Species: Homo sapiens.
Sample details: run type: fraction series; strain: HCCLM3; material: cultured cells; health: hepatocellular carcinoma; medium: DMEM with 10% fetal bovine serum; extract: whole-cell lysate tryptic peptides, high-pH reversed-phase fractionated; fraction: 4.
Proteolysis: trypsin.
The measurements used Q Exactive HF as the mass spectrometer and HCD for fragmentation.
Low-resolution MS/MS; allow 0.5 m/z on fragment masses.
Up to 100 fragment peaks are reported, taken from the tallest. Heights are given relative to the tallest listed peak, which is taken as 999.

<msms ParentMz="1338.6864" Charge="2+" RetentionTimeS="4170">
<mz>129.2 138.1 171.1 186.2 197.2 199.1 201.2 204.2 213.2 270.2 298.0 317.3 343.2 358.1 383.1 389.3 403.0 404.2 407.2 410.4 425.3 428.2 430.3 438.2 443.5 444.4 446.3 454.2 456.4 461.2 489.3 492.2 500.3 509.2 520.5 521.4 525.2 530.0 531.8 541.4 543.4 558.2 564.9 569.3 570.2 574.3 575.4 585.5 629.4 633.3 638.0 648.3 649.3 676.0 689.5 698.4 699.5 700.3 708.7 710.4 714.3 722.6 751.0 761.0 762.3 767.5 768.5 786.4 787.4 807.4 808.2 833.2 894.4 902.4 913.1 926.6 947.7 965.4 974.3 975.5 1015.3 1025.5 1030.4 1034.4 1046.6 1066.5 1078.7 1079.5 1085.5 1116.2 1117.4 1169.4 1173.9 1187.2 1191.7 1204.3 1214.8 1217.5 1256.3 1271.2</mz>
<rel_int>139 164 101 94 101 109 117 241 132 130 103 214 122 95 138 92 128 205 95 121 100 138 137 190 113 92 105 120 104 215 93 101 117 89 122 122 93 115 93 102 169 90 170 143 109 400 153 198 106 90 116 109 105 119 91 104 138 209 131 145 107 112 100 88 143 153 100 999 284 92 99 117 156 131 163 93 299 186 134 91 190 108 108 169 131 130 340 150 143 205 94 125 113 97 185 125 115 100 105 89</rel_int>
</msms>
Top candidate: KYDLESASAILPSSAIEDPDLGSLGK, probability 0.99
PTMs: none
Formula: C117H190N28O43
Calculated mass: 2675.3542 Da
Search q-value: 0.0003
Taxon: Homo sapiens
Order not shown by the fragments: K1-D3, L4-E5, S6-A7, P12-I16, E17-D18, G25-K26
Assignments: y2-H2O (186.2), y2 (204.2), y3 (317.3), y4 (404.2), b3 (407.2), y5 (461.2), y6 (574.3), y6 M+1 (575.4), b5 (649.3), y7 (689.5), y8 (786.4), y8 M+1 (787.4), b7 (807.4), b8 (894.4), b9 (965.4), y10 (1030.4), b10 (1078.7), b10 M+1 (1079.5), b11 (1191.7)